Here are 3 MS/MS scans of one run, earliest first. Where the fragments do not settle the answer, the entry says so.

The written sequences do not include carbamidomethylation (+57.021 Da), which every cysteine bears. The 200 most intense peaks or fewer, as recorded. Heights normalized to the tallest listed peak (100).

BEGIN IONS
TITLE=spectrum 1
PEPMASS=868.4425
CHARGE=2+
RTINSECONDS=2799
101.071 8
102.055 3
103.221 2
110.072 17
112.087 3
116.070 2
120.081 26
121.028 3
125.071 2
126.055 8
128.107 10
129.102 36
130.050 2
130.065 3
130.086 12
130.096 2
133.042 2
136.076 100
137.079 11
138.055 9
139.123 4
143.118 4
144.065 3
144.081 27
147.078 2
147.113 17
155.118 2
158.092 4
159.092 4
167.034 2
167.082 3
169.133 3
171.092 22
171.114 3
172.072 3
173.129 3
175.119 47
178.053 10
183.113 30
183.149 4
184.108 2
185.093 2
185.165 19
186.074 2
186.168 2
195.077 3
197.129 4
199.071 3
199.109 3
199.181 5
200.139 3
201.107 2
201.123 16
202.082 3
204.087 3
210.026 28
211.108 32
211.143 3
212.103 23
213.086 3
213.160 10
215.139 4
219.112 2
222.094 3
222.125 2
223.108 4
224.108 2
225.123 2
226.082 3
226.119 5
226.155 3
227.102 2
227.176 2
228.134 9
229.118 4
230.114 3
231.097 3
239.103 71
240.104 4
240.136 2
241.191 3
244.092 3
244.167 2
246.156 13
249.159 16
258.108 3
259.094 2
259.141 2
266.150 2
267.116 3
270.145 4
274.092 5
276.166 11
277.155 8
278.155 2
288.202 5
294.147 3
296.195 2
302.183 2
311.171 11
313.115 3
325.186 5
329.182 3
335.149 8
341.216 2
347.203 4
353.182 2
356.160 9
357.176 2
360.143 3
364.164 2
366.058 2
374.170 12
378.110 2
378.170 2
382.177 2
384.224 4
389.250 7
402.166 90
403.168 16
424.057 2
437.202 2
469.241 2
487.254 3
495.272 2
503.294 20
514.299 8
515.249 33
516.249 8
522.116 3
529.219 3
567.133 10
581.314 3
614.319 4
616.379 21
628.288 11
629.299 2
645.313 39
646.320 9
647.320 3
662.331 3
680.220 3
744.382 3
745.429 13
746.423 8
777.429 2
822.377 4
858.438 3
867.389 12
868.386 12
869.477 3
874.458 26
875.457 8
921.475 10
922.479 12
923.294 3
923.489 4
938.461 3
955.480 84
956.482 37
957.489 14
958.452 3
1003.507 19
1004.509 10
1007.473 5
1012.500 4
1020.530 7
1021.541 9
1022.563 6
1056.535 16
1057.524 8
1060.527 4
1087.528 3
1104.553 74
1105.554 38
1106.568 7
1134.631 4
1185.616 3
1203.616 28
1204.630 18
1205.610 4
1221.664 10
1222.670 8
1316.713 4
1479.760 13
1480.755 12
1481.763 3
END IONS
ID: [Acetyl]-VDYLVTEEEINLTR (prob. 0.99)
Mods: acetylation on the N-terminus
Error: +1.6 ppm
Order not shown by the fragments: V1-D2
Peak assignments:
136.08,immonium Y
402.17,b3-H2O
1104.55,y9
239.10,b2-H2O
175.12,y1
1105.55,y9 13C
515.25,b4-H2O
183.11,VT-H2O internal
1203.62,y10
874.46,y7
616.38,y5
503.29,y4
185.17,LV-CO internal
1003.51,y8
1204.63,y10 13C
201.12,VT internal
403.17,b3-H2O 13C
249.16,YL-CO internal
745.43,y6
1479.76,y12
1480.76,y12 13C
137.08,immonium Y 13C
276.17,y2
311.17,NLT-H2O internal
213.16,LV internal
1004.51,y8 13C
228.13,IN internal
875.46,y7 13C
277.16,YL internal
516.25,b4-H2O 13C
389.25,y3
240.10,b2-H2O 13C
229.12,a2
215.14,LT internal
1316.71,y11
614.32,b5-H2O
158.09,y1-NH3
197.13,LT-H2O internal
213.09,TE-H2O internal
1481.76,y12 13C2
102.06,immonium E
173.13,VT-CO internal
1087.53,y9-NH3
112.09,immonium R-NH3
231.10,TE internal
200.14,IN-CO internal
329.18,NLT internal
1185.62,y10-H2O
360.14,TEE internal
259.14,y2-NH3
186.17,LV-CO internal 13C
357.18,EIN internal
341.22,INL internal
278.16,YL internal 13C
259.09,EE internal

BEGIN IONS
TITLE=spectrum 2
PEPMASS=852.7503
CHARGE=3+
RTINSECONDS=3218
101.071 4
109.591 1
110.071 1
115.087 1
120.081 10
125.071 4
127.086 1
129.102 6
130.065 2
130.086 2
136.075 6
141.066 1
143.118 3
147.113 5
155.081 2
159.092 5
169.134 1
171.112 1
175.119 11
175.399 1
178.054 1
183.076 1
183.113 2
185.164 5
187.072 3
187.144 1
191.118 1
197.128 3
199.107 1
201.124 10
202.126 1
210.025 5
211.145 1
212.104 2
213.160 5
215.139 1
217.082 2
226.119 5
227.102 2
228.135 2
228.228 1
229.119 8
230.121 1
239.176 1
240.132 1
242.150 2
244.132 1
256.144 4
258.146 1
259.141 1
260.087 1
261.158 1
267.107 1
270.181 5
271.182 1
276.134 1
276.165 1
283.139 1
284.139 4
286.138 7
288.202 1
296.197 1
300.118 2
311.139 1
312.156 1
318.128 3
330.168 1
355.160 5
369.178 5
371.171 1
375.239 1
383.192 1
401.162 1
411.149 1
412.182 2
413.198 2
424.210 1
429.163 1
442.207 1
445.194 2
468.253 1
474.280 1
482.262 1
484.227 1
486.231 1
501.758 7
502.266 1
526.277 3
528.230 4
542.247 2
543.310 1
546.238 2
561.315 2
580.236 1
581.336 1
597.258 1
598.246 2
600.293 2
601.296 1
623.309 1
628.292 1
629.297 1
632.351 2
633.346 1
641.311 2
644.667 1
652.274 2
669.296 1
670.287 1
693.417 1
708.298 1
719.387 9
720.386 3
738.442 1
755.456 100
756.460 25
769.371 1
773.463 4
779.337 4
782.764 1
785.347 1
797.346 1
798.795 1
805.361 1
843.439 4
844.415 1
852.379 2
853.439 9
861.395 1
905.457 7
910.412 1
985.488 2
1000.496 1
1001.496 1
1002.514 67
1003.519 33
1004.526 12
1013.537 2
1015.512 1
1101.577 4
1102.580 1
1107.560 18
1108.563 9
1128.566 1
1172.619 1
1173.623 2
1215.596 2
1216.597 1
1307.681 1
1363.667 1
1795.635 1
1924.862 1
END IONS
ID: VETDTIGAGEGPQQ[Deamidated]AVPWSAWVTR (prob. 0.75) / VETDTIGAGEGPQ[Deamidated]QAVPWSAWVTR (prob. 0.20) / VETDTIGAGEGPQQAVPWSAWVTR isolated at M+1 (prob. 0.05)
Peak assignments (top candidate):
1002.51,y8
1003.52,y8 13C
1004.53,y8 13C2
175.12,y1
201.12,a2
719.39,y6
229.12,b2
501.76,y8 2+
905.46,y7
159.09,immonium W
355.16,PQQ[Deamidated] internal
1101.58,y9
101.07,immonium Q
528.23,b5-H2O
318.13,TDT internal
720.39,y6 13C
561.32,y4
300.12,TDT-H2O internal
546.24,b5
412.18,EGPQ internal
641.31,b6-H2O
242.15,IGA internal
632.35,y5
1173.62,y10 13C
985.49,y8-NH3
445.19,b4
769.37,b8-H2O
1102.58,y9 13C
1172.62,y10
330.17,b3
276.17,y2
543.31,y4-H2O
375.24,y3
230.12,b2 13C
442.21,PWSA internal
312.16,b3-H2O
371.17,PWS internal
1924.86,b19
283.14,GPQ internal
202.13,a2 13C
844.42,b9
259.14,y2-NH3

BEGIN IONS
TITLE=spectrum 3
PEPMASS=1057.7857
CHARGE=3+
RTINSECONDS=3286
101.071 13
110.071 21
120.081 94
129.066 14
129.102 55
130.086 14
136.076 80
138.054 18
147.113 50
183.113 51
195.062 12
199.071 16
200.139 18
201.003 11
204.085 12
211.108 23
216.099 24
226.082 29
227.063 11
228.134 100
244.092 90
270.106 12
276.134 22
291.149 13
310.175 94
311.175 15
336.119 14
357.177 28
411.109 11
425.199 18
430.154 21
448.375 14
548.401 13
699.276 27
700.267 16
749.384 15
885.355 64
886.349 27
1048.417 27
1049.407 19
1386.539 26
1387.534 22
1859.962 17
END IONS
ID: INEN[Deamidated]ADGSFDYGLFQINSHYWCNDYK (prob. 0.45) / INENADGSFDYGLFQ[Deamidated]INSHYWCNDYK (prob. 0.35) / INENADGSFDYGLFQIN[Deamidated]SHYWCNDYK (prob. 0.05) / INENADGSFDYGLFQINSHYWCNDYK isolated at M+1 (prob. 0.05)
Peak assignments (top candidate):
228.13,b2
310.18,y2
120.08,immonium F
244.09,NE internal
136.08,immonium Y
885.36,y6
129.10,y1-H2O
147.11,y1
226.08,NE-H2O internal
357.18,b3
699.28,y5
1048.42,y7
1386.54,y10
216.10,NE-CO internal
211.11,b2-NH3
1387.53,y10 13C
276.13,FQ internal
430.15,NEN[Deamidated]A internal
110.07,immonium H
425.20,y3
200.14,a2
130.09,y1-NH3
336.12,DYG internal
101.07,immonium Q

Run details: The sample under study is from Homo sapiens. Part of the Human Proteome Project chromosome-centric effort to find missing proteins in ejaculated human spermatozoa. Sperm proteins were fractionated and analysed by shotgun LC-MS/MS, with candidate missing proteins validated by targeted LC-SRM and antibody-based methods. Recorded for this sample: material: ejaculated spermatozoa. Peptides were produced with trypsin as the protease. Method used for fragmentation: HCD.